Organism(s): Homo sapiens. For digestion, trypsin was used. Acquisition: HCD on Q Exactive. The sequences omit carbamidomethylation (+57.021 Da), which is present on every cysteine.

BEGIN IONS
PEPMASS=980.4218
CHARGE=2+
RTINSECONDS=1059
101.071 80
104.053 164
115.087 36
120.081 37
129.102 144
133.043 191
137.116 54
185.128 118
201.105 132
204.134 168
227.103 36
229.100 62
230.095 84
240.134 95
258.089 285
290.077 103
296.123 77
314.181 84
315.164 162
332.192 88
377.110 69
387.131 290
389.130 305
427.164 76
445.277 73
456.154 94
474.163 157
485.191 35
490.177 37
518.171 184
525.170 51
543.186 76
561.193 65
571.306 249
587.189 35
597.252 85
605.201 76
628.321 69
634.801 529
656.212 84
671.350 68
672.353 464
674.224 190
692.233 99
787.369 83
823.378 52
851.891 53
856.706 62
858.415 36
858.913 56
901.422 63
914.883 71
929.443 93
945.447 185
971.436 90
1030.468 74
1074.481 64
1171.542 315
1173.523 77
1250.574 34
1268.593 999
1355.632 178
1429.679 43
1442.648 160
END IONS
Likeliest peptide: MPCESSPPESADTPTSTR(+10.01)
Match probability: 99%
Formula: C71[13C]6H124N18[15N]4O33S2 | Calculated monoisotopic mass: 1958.8225 Da | Explained intensity: 73% | Cleavages seen: 14 of 17 | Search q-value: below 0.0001 | Measured neutral mass: 1958.829 Da | Residues whose order the peaks leave open: P14-T17
Annotation:
y12	1268.593
y12++	634.801
y6	672.353
y11	1171.542
b3	389.130
int. PCE	387.131
int. PC	258.089
y5	571.306
imm C(cam)	133.043
b6-H2O	674.224
y9	945.447
b4	518.171
y13	1355.632
imm M	104.053
y14	1442.648
int. PCES	474.163
a2	201.105
y1	185.128
int. CE	290.077
b6	692.233
int. PPESAD	597.252
int. PC-CO	230.095
y7	787.369
b5	605.201
y17++	914.883
int. CES	377.110
int. PCESS	561.193
y10	1074.481
b2	229.100
a4	490.177
int. PE	227.103
y8	858.415
b5-H2O	587.189
y12-H2O	1250.574